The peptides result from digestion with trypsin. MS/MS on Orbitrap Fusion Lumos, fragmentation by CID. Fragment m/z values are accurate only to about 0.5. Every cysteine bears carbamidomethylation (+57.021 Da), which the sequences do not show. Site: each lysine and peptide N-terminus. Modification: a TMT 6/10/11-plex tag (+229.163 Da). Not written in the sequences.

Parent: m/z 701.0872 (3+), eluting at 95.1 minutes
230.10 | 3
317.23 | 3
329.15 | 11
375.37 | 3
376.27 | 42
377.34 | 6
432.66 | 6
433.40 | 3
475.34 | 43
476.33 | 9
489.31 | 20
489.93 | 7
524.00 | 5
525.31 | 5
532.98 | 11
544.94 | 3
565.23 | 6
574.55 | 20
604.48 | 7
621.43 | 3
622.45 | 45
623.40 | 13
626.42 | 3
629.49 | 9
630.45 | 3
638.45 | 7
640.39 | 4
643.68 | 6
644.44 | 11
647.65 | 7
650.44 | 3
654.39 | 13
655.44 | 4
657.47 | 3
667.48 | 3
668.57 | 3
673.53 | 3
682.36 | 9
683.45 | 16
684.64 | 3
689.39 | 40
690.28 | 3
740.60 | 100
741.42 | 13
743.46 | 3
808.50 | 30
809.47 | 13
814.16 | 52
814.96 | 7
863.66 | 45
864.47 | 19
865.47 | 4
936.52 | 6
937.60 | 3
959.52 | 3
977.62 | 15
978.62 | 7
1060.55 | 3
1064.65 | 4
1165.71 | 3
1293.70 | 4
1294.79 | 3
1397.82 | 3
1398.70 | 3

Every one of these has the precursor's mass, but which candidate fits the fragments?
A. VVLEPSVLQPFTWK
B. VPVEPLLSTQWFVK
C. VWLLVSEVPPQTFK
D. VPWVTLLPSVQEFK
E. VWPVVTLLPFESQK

Selected: B, VPVEPLLSTQWFVK.

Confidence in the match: 99%
Fragment matches:
329.15 → b1
376.27 → y1
377.34 → y1 isotope
475.34 → y2
476.33 → y2 isotope
489.31 → b7(2+)
524.00 → b8-H2O(2+)
525.31 → b3
532.98 → b8(2+)
574.55 → b9-H2O(2+)
604.48 → y3-H2O
622.45 → y3
623.40 → y3 isotope
626.42 → a4
638.45 → b10-H2O(2+)
654.39 → b4
655.44 → b4 isotope
740.60 → b11(2+)
808.50 → y4
809.47 → y4 isotope
814.16 → b12(2+)
863.66 → b13(2+)
936.52 → y5
937.60 → y5 isotope
977.62 → b7
978.62 → b7 isotope
1064.65 → b8
1165.71 → b9
1293.70 → b10
1294.79 → b10 isotope